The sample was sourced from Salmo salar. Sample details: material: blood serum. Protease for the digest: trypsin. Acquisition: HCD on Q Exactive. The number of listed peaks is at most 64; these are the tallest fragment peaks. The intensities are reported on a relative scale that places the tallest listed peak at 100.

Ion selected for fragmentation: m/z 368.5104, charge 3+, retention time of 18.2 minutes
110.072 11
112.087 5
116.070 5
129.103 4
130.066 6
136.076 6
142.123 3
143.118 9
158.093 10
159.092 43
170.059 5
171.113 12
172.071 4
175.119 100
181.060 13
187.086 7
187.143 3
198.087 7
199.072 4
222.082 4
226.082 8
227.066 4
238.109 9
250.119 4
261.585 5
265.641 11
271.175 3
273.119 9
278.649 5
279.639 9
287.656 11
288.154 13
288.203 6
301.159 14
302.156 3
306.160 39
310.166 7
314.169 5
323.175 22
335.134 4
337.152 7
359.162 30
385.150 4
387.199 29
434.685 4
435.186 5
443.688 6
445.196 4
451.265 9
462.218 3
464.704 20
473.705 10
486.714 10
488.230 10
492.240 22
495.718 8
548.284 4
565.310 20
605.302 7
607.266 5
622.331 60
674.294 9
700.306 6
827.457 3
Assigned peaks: 175.119 (y1), 359.162 (b6(2+)), 387.199 (y3), 110.072 (imm. H), 486.714 (y8-18(2+)), 158.093 (y1-17), 451.265 (int TVLH), 273.119 (y2-17), 495.718 (y8(2+)), 112.087 (imm. R-17), 261.585 (y4-18(2+)), 445.196 (y7(2+)), 187.143 (a2)
Best candidate: LTVLHDPDR with a calcium ion in place of two protons (+37.947 Da) (unlocalised), probable
Protein match: Alpha-2-HS-glycoprotein 2 (ahsg2, A0A1S3R078)
Species: Salmo salar
Observed mass: 1102.509 Da